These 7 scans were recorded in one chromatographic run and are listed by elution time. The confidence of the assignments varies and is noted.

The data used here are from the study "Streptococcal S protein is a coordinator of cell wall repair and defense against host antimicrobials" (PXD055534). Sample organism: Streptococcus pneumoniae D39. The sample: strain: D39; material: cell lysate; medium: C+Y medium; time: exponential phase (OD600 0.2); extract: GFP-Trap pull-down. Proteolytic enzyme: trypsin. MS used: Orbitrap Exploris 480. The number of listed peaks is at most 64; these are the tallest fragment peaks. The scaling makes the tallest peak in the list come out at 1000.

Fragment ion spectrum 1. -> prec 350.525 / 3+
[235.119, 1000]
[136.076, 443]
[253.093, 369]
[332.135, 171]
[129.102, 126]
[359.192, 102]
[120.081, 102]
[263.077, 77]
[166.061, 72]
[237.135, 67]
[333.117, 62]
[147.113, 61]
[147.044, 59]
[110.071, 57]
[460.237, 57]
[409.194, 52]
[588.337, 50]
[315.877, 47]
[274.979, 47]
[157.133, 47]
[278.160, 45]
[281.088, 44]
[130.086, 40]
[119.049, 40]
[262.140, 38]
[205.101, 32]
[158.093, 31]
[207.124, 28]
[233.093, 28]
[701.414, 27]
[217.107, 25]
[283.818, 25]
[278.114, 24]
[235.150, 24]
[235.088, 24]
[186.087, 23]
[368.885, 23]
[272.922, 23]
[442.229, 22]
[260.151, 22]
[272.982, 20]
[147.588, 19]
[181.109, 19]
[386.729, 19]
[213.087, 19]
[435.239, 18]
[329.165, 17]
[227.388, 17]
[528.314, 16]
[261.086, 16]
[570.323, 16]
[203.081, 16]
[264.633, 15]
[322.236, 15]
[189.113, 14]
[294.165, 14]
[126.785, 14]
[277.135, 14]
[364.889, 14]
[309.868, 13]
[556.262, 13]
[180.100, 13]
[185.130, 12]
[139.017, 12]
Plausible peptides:
  YNALKTPDK (prob. 0.99)
Intensity explained: 27%; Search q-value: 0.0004; Residues the ladder does not order: Y1-N2
Peak labels:
[235.119, 1000] [?]
[136.076, 443] [imm Y]
[253.093, 369] [?]
[332.135, 171] [?]
[129.102, 126] [y1-H2O]
[359.192, 102] [y3]
[120.081, 102] [?]
[263.077, 77] [?]
[166.061, 72] [?]
[237.135, 67] [?]
[333.117, 62] [?]
[147.113, 61] [y1]
[147.044, 59] [?]
[110.071, 57] [?]
[460.237, 57] [y4]
[409.194, 52] [?]
[588.337, 50] [y5]
[315.877, 47] [?]
[274.979, 47] [?]
[157.133, 47] [?]
[278.160, 45] [?]
[281.088, 44] [?]
[130.086, 40] [y1-NH3]
[119.049, 40] [?]
[262.140, 38] [y2]
[205.101, 32] [?]
[158.093, 31] [?]
[207.124, 28] [?]
[233.093, 28] [?]
[701.414, 27] [y6]
[217.107, 25] [?]
[283.818, 25] [?]
[278.114, 24] [b2]
[235.150, 24] [?]
[235.088, 24] [?]
[186.087, 23] [?]
[368.885, 23] [?]
[272.922, 23] [?]
[442.229, 22] [y4-H2O]
[260.151, 22] [?]
[272.982, 20] [?]
[147.588, 19] [?]
[181.109, 19] [?]
[386.729, 19] [y7²⁺]
[213.087, 19] [?]
[435.239, 18] [y8-NH3²⁺]
[329.165, 17] [?]
[227.388, 17] [?]
[528.314, 16] [?]
[261.086, 16] [b2-NH3]
[570.323, 16] [y5-H2O]
[203.081, 16] [?]
[264.633, 15] [?]
[322.236, 15] [?]
[189.113, 14] [?]
[294.165, 14] [?]
[126.785, 14] [?]
[277.135, 14] [?]
[364.889, 14] [?]
[309.868, 13] [?]
[556.262, 13] [?]
[180.100, 13] [y3²⁺]
[185.130, 12] [?]
[139.017, 12] [?]

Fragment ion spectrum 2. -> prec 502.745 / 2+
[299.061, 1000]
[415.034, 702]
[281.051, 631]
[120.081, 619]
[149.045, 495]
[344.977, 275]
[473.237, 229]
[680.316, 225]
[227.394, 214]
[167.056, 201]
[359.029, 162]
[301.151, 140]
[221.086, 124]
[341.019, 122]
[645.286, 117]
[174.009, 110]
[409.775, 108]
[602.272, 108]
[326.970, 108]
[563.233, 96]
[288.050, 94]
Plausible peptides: no confident match

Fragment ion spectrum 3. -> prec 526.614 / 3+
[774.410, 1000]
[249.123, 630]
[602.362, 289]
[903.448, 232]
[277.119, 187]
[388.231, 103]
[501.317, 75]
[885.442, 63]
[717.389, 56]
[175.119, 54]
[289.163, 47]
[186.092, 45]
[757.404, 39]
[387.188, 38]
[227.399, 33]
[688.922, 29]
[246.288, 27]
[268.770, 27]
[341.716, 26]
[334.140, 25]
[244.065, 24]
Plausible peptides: none found
Several fragments fit a peptide of similar m/z: FEGDTLVNR (2+, m/z 525.76): y1 175.119, b2 277.119, y2 289.163, b3 334.140, y3 388.231, y4 501.317, y5 602.362, y6 717.389, y7 774.410, y8 903.448

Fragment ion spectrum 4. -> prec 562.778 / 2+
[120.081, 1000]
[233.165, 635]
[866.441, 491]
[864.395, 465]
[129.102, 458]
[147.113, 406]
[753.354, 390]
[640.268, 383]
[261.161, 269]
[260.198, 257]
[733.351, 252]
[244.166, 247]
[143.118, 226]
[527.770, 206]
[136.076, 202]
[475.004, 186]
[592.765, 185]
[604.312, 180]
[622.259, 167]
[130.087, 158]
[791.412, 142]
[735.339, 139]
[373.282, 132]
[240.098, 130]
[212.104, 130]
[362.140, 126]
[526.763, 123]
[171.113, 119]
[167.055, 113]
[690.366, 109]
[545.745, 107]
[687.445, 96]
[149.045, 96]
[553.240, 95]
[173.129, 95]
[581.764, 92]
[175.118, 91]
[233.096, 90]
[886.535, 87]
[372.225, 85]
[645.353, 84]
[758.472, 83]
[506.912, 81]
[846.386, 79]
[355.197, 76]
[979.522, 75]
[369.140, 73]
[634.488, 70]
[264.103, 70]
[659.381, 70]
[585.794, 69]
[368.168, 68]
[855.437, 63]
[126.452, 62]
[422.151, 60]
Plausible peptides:
  FLMETMQPK (prob. 0.95)
Intensity explained: 44%; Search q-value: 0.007; Residues the ladder does not order: F1-L2, T5-M6
Peak labels:
[120.081, 1000] [imm F]
[233.165, 635] [a2]
[866.441, 491] [?]
[864.395, 465] [y7]
[129.102, 458] [y1-H2O]
[147.113, 406] [y1]
[753.354, 390] [?]
[640.268, 383] [?]
[261.161, 269] [b2]
[260.198, 257] [?]
[733.351, 252] [y6]
[244.166, 247] [y2]
[143.118, 226] [?]
[527.770, 206] [?]
[136.076, 202] [?]
[475.004, 186] [?]
[592.765, 185] [?]
[604.312, 180] [y5]
[622.259, 167] [?]
[130.087, 158] [y1-NH3]
[791.412, 142] [?]
[735.339, 139] [?]
[373.282, 132] [?]
[240.098, 130] [?]
[212.104, 130] [?]
[362.140, 126] [internal MET]
[526.763, 123] [?]
[171.113, 119] [?]
[167.055, 113] [?]
[690.366, 109] [?]
[545.745, 107] [?]
[687.445, 96] [?]
[149.045, 96] [?]
[553.240, 95] [?]
[173.129, 95] [?]
[581.764, 92] [?]
[175.118, 91] [?]
[233.096, 90] [?]
[886.535, 87] [?]
[372.225, 85] [y3]
[645.353, 84] [?]
[758.472, 83] [?]
[506.912, 81] [?]
[846.386, 79] [y7-H2O]
[355.197, 76] [y3-NH3]
[979.522, 75] [?]
[369.140, 73] [?]
[634.488, 70] [?]
[264.103, 70] [?]
[659.381, 70] [?]
[585.794, 69] [?]
[368.168, 68] [?]
[855.437, 63] [?]
[126.452, 62] [?]
[422.151, 60] [?]

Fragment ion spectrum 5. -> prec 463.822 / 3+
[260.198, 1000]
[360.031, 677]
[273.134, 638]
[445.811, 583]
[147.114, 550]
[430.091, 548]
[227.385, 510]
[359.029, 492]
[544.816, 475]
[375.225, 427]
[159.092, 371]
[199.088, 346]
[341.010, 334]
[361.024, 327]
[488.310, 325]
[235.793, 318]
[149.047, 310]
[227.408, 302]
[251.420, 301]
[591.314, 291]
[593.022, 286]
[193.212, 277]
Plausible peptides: no confident match

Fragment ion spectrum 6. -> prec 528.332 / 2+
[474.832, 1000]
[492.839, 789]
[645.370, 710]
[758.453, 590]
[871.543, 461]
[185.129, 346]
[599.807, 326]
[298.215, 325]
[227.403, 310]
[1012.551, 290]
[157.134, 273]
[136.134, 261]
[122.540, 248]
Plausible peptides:
  AIILAAGLGTR (prob. 0.80)
  ALILAAGLGTR (prob. 0.10)
I/L variants: identical fragment masses.
Peak labels under the best match:
[474.832, 1000] [?]
[492.839, 789] [?]
[645.370, 710] [y7]
[758.453, 590] [y8]
[871.543, 461] [y9]
[185.129, 346] [b2]
[599.807, 326] [?]
[298.215, 325] [b3]
[227.403, 310] [?]
[1012.551, 290] [?]
[157.134, 273] [a2]
[136.134, 261] [?]
[122.540, 248] [?]

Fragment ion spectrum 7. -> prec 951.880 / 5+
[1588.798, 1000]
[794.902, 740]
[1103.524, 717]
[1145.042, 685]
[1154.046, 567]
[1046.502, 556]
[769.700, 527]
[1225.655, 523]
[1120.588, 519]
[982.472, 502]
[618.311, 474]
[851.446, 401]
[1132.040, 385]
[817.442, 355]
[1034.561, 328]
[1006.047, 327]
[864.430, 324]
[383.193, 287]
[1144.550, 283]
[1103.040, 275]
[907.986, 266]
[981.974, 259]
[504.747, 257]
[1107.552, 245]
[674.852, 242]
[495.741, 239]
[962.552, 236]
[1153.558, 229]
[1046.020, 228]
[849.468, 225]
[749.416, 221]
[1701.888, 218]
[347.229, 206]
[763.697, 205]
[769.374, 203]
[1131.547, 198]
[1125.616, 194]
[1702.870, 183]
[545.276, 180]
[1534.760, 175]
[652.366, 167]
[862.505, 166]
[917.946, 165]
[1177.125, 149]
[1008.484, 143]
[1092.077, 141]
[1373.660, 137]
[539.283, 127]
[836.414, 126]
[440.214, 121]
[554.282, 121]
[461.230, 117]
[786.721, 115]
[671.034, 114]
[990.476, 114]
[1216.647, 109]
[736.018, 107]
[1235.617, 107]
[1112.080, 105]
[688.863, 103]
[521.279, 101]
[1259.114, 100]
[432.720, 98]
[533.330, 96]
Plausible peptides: unassigned